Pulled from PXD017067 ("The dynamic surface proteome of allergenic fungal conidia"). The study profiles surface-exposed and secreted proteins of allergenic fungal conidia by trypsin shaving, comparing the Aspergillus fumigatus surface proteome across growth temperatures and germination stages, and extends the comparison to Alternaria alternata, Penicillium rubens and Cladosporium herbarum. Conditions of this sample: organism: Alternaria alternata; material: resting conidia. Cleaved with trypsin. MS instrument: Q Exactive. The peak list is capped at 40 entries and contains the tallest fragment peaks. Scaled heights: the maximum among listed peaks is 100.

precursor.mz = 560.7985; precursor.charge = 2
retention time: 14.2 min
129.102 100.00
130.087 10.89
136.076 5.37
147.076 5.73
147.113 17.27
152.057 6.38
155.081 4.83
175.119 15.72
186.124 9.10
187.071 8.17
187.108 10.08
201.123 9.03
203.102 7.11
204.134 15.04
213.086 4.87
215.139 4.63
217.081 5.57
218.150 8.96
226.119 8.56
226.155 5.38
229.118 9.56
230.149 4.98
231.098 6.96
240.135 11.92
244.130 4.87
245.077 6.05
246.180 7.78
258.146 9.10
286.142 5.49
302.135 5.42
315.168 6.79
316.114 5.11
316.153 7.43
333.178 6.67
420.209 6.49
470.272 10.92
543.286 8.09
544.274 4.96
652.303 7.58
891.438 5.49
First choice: TKEATAVSEGK (0.99)
Mods: none | Theoretical neutral mass: 1119.5772 Da | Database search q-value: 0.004 | Source protein: 60S ribosomal protein L8 (AA0117_g6787, A0A177D7N9) | Protein positions: 114-124 | Observed mass: 1119.582 Da
Peak assignments: y1+ at 147.113; y2+ at 204.134; y3+ at 333.178; y4+ at 420.209; y9+ at 891.438; b2+ at 230.149; y1-H2O+ at 129.102; y1-NH3+ at 130.087; y2-H2O+ at 186.124; y2-NH3+ at 187.108; y3-H2O+ at 315.168; y3-NH3+ at 316.153; int ATA-H2O at 226.119; int AVS-H2O at 240.135; int ATA at 244.130; int AVS at 258.146; int EAT at 302.135